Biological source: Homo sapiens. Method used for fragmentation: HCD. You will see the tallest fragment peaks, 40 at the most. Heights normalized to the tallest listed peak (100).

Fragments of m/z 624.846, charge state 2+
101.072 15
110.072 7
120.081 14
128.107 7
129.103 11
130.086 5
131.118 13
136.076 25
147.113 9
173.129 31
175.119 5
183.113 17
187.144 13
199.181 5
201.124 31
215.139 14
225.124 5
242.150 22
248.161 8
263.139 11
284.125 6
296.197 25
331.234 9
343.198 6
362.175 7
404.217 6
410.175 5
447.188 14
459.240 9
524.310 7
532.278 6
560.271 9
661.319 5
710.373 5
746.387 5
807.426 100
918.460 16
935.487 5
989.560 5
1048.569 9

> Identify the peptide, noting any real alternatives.
VTLQPGEYITK - 99%

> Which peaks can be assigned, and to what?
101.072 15 imm Q
110.072 7 none
120.081 14 none
128.107 7 none
129.103 11 y1-H2O
130.086 5 y1-NH3
131.118 13 none
136.076 25 imm Y
147.113 9 y1
173.129 31 a2
175.119 5 none
183.113 17 b2-H2O
187.144 13 internal TL-CO
199.181 5 none
201.124 31 b2
215.139 14 internal TL
225.124 5 none
242.150 22 internal LQ
248.161 8 y2
263.139 11 none
284.125 6 internal PGE
296.197 25 b3-H2O
331.234 9 none
343.198 6 internal TLQ
362.175 7 none
404.217 6 y7++
410.175 5 none
447.188 14 internal PGEY
459.240 9 y8-H2O++
524.310 7 y4
532.278 6 none
560.271 9 internal PGEYI
661.319 5 internal PGEYIT
710.373 5 y6
746.387 5 none
807.426 100 y7
918.460 16 y8-NH3
935.487 5 y8
989.560 5 none
1048.569 9 y9

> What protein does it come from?
Pancreatic adenocarcinoma up-regulated factor (ZG16B, Q96DA0), residues 75 to 85.

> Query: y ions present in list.
y1, y2, y4, y6, y7, y8 and y9.

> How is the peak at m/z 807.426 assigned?
The peak at m/z 807.426 is y7: the last 7 residues (PGEYITK), charge 1+.

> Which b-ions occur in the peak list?
b2.